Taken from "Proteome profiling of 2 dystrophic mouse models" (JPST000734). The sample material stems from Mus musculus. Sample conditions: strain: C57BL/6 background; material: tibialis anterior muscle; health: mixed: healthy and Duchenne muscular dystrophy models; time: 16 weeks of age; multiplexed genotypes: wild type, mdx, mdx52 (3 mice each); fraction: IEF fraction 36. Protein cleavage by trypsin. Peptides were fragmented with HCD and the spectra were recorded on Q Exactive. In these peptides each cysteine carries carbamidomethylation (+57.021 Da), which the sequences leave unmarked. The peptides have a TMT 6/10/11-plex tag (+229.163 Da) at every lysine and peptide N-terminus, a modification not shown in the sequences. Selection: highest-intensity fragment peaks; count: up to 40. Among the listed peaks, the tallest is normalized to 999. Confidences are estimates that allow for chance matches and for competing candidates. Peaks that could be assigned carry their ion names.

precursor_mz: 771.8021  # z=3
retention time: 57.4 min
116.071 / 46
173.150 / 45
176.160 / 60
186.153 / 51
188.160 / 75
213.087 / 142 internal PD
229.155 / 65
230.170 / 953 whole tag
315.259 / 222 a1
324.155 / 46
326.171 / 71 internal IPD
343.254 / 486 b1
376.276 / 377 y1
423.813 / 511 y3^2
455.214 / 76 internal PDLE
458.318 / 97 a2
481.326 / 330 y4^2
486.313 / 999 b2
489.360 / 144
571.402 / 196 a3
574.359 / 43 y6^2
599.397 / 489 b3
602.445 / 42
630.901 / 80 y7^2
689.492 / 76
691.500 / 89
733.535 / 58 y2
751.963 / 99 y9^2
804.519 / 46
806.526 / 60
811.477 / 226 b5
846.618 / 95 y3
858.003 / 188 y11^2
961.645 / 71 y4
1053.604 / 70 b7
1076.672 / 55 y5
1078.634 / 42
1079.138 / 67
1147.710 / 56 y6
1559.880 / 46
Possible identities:
1) LE(me)IPDLELADDLKK (confidence 90%)
PTMs: methylation on E2
Mass error: +1.4 ppm
Neutral mass: 2312.384 Da